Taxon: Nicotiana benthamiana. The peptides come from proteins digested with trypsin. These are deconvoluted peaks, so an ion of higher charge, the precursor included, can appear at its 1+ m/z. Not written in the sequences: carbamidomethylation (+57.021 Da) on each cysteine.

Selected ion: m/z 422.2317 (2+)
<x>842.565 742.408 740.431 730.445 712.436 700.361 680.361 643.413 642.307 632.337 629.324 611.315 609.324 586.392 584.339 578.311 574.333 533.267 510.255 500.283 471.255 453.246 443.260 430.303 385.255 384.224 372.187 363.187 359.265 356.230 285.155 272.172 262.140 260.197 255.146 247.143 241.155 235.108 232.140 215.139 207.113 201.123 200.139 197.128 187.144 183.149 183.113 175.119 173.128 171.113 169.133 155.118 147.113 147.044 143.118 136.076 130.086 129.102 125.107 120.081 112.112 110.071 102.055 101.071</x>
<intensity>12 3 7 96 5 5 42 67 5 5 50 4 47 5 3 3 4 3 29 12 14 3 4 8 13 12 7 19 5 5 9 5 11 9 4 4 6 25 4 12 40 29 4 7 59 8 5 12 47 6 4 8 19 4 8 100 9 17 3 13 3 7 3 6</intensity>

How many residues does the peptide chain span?
Residues: 7.

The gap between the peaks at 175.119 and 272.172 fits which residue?
That is a gap of 97.053, so it matches proline (P) (residue mass 97.053).

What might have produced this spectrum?
- TLEDLPR, probability 0.99

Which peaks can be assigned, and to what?
102.055 is E immonium | 175.119 is y1+ | 187.144 is a2+ | 197.128 is b2-H2O+ | 215.139 is b2+ | 255.146 is y2-NH3+ | 272.172 is y2+ | 385.255 is y3+ | 500.283 is y4+ | 611.315 is y5-H2O+ | 629.324 is y5+ | 742.408 is y6+

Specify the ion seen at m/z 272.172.
The annotation at m/z 272.172 is y2+, which stands for the last 2 residues (PR), charge 1+.

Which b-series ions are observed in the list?
b2.